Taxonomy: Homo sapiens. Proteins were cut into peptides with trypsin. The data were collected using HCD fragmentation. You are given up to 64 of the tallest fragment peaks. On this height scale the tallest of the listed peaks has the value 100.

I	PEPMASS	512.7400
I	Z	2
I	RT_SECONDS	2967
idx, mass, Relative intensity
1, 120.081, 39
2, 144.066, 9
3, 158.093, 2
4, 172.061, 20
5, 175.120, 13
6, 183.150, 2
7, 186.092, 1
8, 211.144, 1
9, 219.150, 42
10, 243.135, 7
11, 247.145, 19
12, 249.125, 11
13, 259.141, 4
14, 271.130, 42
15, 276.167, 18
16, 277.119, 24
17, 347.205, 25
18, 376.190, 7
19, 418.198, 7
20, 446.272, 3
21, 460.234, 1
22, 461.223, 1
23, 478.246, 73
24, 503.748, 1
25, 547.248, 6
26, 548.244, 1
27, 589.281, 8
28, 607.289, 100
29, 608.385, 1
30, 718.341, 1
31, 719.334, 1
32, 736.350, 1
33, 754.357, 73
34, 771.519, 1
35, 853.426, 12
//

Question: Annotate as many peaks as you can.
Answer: 175.120 (y1 +R) | 276.167 (y2 +T) | 347.205 (y3 +A) | 478.246 (y4 +M) | 607.289 (y5 +E) | 754.357 (y6 +F) | 853.426 (y7 +V) | 172.061 (b1 +[+42.0106]-E) | 271.130 (b2 +V) | 418.198 (b3 +F) | 158.093 (y1-NH3) | 259.141 (y2-NH3) | 460.234 (y4-H2O) | 461.223 (y4-NH3) | 589.281 (y5-H2O) | 736.350 (y6-H2O) | 144.066 (a1) | 243.135 (a2) | 219.150 (int VF-CO) | 247.145 (int VF) | 249.125 (int FE-CO) | 277.119 (int FE) | 376.190 (int VFE) | 120.081 (immonium F)

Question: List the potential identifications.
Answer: [+42.0106]-EVFEMATR
Confidence: strong, 90%